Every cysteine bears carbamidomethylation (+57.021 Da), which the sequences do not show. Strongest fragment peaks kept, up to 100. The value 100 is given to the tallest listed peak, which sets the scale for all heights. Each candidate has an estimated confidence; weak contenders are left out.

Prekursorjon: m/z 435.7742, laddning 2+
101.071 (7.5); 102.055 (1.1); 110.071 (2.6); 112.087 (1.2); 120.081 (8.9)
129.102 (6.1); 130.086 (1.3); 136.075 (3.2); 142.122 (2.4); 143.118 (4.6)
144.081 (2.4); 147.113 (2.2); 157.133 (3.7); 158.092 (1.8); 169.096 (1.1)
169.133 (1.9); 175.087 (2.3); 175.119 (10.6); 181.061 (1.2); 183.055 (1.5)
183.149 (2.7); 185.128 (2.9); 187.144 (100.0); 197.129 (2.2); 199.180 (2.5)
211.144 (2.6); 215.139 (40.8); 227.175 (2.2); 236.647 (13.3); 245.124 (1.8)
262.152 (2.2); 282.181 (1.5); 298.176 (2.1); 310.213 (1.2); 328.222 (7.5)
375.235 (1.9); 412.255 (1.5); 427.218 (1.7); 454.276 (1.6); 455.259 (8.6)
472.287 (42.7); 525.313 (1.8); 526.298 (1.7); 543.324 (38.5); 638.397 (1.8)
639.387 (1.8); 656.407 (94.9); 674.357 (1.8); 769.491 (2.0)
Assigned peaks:
y1	175.119
y2	262.152
y3	375.235
y4	472.287
y4++	236.647
y5	543.324
y6	656.407
y7	769.491
b2	215.139
b3	328.222
y1-NH3	158.092
y2-NH3	245.124
y4-H2O	454.276
y4-NH3	455.259
y5-H2O	525.313
y5-NH3	526.298
y6-H2O	638.397
y6-NH3	639.387
b2-H2O	197.129
b3-H2O	310.213
a2	187.144
internal-LA-CO	157.133
internal-AP	169.096
internal-PL-CO	183.149
internal-LA	185.128
internal-LL-CO	199.180
internal-PL	211.144
internal-LL	227.175
internal-LAP	282.181
internal-PLS	298.176
imm. R-NH3	112.087
Likeliest peptide: TLLAPLSR, probability 99%
Formula: C39H71N11O11 | Calculated monoisotopic mass: 869.5335 Da | Share of listed intensity explained: 88% | Organism: Homo sapiens | Observed mass: 869.534 Da | Stretches of unproven order: none

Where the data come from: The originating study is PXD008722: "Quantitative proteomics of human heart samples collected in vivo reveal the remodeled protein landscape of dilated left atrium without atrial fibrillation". The sample derives from Homo sapiens. Tissue homogenized, TCA precipitated, reduced/alkylated, Lys-C/trypsin in-solution digest, C18 SepPak desalting, high-pH reversed-phase prefractionation into 12 fractions; nano-LC C18 1 h gradient, Q Exactive HF, positive ESI, data-dependent Top12 HCD. Sample conditions: material: right atrium biopsy; clinical group: mitral valve regurgitation; fraction: 3. Proteins were proteolysed with trypsin. The spectra were recorded with HCD fragmentation.